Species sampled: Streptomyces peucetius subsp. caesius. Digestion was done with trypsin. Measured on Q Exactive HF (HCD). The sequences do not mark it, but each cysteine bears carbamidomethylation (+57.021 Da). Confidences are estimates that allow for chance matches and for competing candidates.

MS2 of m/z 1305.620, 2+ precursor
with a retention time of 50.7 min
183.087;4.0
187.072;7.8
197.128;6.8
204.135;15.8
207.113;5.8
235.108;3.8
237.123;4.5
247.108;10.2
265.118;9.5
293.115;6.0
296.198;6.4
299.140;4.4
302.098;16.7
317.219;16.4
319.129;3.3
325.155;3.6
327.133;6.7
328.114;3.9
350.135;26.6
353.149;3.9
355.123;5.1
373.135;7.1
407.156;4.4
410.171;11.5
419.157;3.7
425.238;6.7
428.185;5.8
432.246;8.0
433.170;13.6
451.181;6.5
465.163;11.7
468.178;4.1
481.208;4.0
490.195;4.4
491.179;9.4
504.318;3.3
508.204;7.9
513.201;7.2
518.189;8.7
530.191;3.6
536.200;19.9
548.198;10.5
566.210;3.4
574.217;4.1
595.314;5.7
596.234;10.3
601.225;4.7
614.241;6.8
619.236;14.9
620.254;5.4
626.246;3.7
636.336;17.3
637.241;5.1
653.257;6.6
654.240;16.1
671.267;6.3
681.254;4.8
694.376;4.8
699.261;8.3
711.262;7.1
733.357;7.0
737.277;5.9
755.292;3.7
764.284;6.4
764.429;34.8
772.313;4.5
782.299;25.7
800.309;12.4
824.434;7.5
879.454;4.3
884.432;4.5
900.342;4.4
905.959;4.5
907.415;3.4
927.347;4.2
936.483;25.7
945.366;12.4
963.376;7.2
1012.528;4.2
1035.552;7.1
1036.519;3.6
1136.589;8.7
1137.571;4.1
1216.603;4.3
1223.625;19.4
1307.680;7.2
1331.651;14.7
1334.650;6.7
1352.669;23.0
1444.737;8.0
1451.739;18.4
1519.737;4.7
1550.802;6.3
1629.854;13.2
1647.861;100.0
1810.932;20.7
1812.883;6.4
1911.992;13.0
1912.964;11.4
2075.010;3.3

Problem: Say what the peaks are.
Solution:
y2	204.135
y3	317.219
y4	432.246
y6	636.336
y7	764.429
y8	879.454
y9	936.483
y10	1035.552
y11	1136.589
y12	1223.625
y13	1352.669
y14	1451.739
y15	1550.802
y16	1647.861
y16++	824.434
y17	1810.932
y17++	905.959
y18	1911.992
y19	2075.010
b2	235.108
b3	350.135
b4	407.156
b5	536.200
b6	699.261
b7	800.309
b8	963.376
y13-H2O	1334.650
y16-H2O	1629.854
b5-H2O	518.189
b6-H2O	681.254
b7-H2O	782.299
b8-H2O	945.366
a2	207.113
a5	508.204
a6	671.267
a7	772.313
AD internal	187.072
PV internal	197.128
YT-CO internal	237.123
YT-H2O internal	247.108
YT internal	265.118
EY internal	293.115
PVV internal	296.198
DGE internal	302.098
ADGE internal	373.135
YTY-H2O internal	410.171
PVVE internal	425.238
YTY internal	428.185
GEYT internal	451.181
DGEY internal	465.163

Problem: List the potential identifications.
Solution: YADGEYTYPVVESTVGDKGFDIGK, 0.99

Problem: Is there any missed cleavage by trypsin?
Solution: Cleavage was missed after K18, for a total of 1.

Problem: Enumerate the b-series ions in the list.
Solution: b2, b3, b4, b5, b6, b7 and b8.

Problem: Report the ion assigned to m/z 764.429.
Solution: The ion observed at m/z 764.429 is y7. It represents the last 7 residues (KGFDIGK), charge 1+.